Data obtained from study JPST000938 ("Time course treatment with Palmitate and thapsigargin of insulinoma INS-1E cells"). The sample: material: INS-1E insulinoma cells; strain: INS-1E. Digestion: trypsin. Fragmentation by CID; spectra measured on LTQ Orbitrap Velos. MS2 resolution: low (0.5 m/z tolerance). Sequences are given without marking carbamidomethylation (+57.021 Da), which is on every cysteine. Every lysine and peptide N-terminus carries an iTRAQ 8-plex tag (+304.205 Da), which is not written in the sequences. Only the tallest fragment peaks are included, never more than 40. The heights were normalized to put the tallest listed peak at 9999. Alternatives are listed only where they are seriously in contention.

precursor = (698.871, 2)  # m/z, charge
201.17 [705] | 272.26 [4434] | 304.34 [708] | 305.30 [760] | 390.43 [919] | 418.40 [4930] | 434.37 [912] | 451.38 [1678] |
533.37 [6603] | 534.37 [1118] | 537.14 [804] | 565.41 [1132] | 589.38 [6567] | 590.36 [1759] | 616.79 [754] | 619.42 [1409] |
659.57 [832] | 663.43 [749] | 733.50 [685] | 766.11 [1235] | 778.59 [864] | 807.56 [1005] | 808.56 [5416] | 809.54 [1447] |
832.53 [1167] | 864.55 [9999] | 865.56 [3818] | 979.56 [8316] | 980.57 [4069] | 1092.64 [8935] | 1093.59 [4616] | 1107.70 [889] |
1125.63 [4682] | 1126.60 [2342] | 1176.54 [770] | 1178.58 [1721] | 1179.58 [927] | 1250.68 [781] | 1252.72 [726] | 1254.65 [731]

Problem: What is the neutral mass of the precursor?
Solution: 1395.727 Da. Working: subtract the proton mass 1.00728 from the m/z, then multiply by 2.

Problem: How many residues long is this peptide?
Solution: Length: 10 residues.

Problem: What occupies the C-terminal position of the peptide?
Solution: Arginine, symbol R.

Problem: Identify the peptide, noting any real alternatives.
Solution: LDGSTPAFER [firm]

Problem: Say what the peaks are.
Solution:
mz,ion
304.34,y_2
451.38,y_3
619.42,y_5
807.56,y_7
864.55,y_8
979.56,y_9
418.40,b_1
533.37,b_2
778.59,b_5
434.37,y_3-NH3
659.57,b_4-H2O
390.43,a_1
534.37,b_2 M+1
865.56,y_8 M+1
980.57,y_9 M+1

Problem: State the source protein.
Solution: RAD54 like 2 (Rad54l2, A0A8I6G3P6, Rattus norvegicus), residues 773 to 782.